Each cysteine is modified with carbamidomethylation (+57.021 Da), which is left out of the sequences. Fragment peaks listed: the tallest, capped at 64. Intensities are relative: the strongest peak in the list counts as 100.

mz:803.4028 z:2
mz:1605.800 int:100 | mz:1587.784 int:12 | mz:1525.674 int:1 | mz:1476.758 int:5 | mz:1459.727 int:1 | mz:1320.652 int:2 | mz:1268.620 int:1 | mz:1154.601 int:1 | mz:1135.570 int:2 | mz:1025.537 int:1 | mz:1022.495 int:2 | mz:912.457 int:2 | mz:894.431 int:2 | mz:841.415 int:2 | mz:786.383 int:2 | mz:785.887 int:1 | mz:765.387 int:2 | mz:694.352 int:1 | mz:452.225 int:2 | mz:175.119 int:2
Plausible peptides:
1. ERGQLQEALENYR, very strong
Formula: C67H108N22O24; Theoretical neutral mass: 1604.7907 Da; Mass error: +0.2 ppm
Explained peaks: prec (1605.800), y12 (1476.758), y11 (1320.652), y8 (1022.495), y6 (765.387), y3 (452.225), y1 (175.119), b7 (841.415), b8 (912.457), y7 (894.431), y9 (1135.570), b11 (1268.620), b9 (1025.537), y12-NH3 (1459.727), y5 (694.352)

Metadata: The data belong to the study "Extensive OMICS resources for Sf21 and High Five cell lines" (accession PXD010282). The study covers Spodoptera frugiperda and Trichoplusia ni. Experimental condition: strain: High Five; material: cells; extract: tryptic peptides, high pH reversed-phase prefractionated; method: MaxQuant Andromeda peak list, HCD FTMS. Digestion protease: trypsin. Charge deconvolution was applied to those fragments whose charge was readable.